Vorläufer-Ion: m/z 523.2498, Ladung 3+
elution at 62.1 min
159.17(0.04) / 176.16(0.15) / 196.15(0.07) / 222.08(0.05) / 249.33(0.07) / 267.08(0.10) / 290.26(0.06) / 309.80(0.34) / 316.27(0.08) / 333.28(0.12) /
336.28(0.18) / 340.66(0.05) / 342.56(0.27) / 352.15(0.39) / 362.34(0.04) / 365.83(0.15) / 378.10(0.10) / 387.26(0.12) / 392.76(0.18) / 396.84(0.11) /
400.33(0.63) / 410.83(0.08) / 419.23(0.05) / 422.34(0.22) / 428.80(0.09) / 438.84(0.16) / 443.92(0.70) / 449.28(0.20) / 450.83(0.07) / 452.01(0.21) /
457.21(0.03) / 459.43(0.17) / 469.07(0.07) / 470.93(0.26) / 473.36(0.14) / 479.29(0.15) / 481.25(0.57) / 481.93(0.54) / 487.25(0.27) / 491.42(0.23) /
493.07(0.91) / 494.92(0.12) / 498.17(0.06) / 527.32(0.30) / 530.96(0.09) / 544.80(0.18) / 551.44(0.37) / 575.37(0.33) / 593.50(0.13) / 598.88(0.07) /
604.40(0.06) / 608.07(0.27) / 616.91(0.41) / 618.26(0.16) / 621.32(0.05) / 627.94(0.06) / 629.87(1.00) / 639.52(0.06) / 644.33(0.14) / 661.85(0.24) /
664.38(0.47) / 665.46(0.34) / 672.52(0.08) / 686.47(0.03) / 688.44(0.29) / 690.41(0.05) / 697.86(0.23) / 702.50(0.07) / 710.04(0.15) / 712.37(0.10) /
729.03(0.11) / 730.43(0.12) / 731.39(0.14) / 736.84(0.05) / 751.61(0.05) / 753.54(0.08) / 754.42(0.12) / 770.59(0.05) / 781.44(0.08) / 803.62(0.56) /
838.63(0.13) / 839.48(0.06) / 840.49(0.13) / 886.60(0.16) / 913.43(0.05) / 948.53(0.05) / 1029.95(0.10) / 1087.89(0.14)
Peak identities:
mz,ion
333.28,y2
551.44,y4
664.38,y5
751.61,y6
838.63,y7
616.91,y10++
690.41,y11++
336.28,b2
730.43,b5
365.83,b5++
544.80,b9++
618.26,b10++
712.37,b5-H2O
400.33,b6-H2O++
443.92,b7-H2O++
159.17,W immonium
839.48,y7 13C
Suggested sequence: (+27.99)-C(+57.02)FKEHSSLAFWK
Probability correct: 90%
Elemental formula: C73H102N18O19S
Calculated monoisotopic mass: 1566.7289 Da
Backbone bonds with an ion: 8 of 11
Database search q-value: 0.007
Species: Homo sapiens
Neutral mass: 1566.728 Da

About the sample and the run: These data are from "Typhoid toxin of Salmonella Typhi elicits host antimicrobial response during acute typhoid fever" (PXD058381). Taxon: Homo sapiens. Conditions of this sample: material: blood plasma, immunodepleted of 14 abundant proteins. The digestion used trypsin. Mass spectrometer: LTQ Orbitrap Elite. Fragmentation method: CID. Fragments were measured at unit resolution, so match them within 0.5 m/z.